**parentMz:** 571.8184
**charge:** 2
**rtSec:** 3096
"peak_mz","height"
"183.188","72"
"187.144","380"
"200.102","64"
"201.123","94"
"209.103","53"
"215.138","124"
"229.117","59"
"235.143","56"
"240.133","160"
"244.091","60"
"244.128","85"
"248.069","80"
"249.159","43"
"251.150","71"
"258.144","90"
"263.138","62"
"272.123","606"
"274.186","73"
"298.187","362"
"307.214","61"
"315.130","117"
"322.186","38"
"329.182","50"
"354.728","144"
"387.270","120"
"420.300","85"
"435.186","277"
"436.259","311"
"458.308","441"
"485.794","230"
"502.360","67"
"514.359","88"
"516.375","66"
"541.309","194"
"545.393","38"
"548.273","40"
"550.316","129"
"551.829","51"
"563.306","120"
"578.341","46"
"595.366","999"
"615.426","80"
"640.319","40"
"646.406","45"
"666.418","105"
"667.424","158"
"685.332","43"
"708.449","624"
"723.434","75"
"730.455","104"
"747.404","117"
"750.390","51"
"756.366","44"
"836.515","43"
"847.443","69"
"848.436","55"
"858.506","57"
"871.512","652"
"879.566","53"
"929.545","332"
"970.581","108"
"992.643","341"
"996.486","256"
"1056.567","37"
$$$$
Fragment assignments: {"int(HA)": 209.103, "int(VY-CO)": 235.143, "a2": 244.128, "int(LH)": 251.150, "int(VY)": 263.138, "b2": 272.123, "y2": 274.186, "y5++": 298.187, "int(LHA)": 322.186, "y6++": 354.728, "y3": 387.270, "b3": 435.186, "y7++": 436.259, "y4": 458.308, "y8++": 485.794, "b4": 548.273, "prec-NH3++": 563.306, "y5-NH3": 578.341, "y5": 595.366, "b5": 685.332, "y6": 708.449, "b6": 756.366, "y7": 871.512, "y8": 970.581}
Top candidate: [Carbamyl]-EVYLHAIVR, 99%
Mods: carbamylation on the N-terminus; Molecular formula: C52H83N15O14; Explained intensity: 57%; Backbone bonds with an ion: 7 of 8; Protein: Valine--tRNA ligase (VARS1, P26640); Location: 848-856; Taxon: Homo sapiens; Observed mass: 1141.622 Da

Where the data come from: The sample derives from Homo sapiens. The sample: strain: BT-474; material: cultured breast cancer cells; extract: full proteome, hydrophilic strong anion exchange fractionation; fraction: 8. Enzyme used for proteolysis: trypsin. MS/MS fragmentation: HCD.